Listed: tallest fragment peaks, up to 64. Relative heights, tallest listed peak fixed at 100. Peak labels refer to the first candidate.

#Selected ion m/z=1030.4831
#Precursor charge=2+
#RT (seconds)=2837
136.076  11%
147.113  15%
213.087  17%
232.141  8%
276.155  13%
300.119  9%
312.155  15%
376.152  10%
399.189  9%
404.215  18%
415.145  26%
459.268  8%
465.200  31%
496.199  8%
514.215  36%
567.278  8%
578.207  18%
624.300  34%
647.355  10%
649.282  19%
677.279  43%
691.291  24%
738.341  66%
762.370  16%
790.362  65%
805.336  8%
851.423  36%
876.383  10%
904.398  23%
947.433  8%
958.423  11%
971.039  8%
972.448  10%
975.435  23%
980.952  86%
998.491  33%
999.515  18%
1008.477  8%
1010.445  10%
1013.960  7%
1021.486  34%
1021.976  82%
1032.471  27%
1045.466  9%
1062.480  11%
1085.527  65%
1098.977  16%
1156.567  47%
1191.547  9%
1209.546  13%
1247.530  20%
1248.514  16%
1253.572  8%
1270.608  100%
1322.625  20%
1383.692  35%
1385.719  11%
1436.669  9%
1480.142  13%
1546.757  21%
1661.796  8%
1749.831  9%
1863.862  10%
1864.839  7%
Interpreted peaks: 147.113 [y1 +K]; 276.155 [y2 +E]; 404.215 [y3 +Q]; 567.278 [y4 +Y]; 624.300 [y5 +G]; 738.341 [y6 +N]; 851.423 [y7 +I]; 998.491 [y8 +F]; 1085.527 [y9 +S]; 1156.567 [y10 +A]; 1270.608 [y11 +N]; 1383.692 [y12 +I]; 1546.757 [y13 +Y]; 1661.796 [y14 +D]; 980.952 [y17^2 +PDS]; 312.155 [b3 +VPD]; 399.189 [b4 +S]; 514.215 [b5 +D]; 677.279 [b6 +Y]; 790.362 [b7 +I]; 904.398 [b8 +N]; 975.435 [b9 +A]; 1062.480 [b10 +S]; 1209.546 [b11 +F]; 1322.625 [b12 +I]; 1436.669 [b13 +N]; 1253.572 [y11-NH3]; 972.448 [y17-NH3^2]; 496.199 [b5-H2O]; 958.423 [b9-NH3]; 649.282 [a6]; 762.370 [a7]; 1021.486 [precursor-H2O^2]; 1021.976 [precursor-NH3^2]; 213.087 [int(PD)]; 300.119 [int(PDS)]; 415.145 [int(PDSD)]; 578.207 [int(PDSDY)]; 691.291 [int(PDSDYI)]; 136.076 [imm Y]
Sequence: VPDSDYINASFINGYQEK (99%)
Precursor mass error: -0.9 ppm | Matched intensity: 80% | Backbone bonds with an ion: 16 of 17 | Protein: Receptor-type tyrosine-protein phosphatase alpha (PTPRA, P18433) | Position in protein: 290-307 | Observed mass: 2058.952 Da | Order not fixed by the main ion series: P2-D3

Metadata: Derived from Homo sapiens. Tandem mass spectra were obtained by HCD.